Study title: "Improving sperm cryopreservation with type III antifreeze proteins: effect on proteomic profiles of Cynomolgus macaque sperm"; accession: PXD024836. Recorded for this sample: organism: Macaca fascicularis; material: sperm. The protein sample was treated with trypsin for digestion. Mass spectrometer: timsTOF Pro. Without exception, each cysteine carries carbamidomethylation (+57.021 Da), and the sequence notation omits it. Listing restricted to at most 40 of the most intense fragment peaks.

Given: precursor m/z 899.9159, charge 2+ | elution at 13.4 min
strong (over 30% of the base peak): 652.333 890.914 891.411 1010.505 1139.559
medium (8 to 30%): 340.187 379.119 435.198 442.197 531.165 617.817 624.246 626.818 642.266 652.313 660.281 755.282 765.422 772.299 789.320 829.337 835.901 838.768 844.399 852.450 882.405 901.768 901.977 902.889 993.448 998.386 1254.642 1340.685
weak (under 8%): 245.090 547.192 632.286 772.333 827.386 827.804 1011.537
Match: ESENSIEGTSLPEHAAK 90%
Modifications: none; Molecular formula: C74H119N21O31; Calculated mass: 1797.8381 Da; Precursor error: -11.6 ppm; Backbone bonds with an ion: 6 of 16; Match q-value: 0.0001
Assignments: 435.198 internal-PEHA, 547.192 b_5, 617.817 y_12-H2O^2+, 626.818 y_12^2+, 632.286 a_6, 642.266 b_6-H2O, 652.333 y_6, 660.281 b_6, 765.422 y_7, 772.299 b_7-NH3, 789.320 b_7, 852.450 y_8, 890.914 parent-H2O^2+, 891.411 parent-NH3^2+, 1010.505 y_10, 1139.559 y_11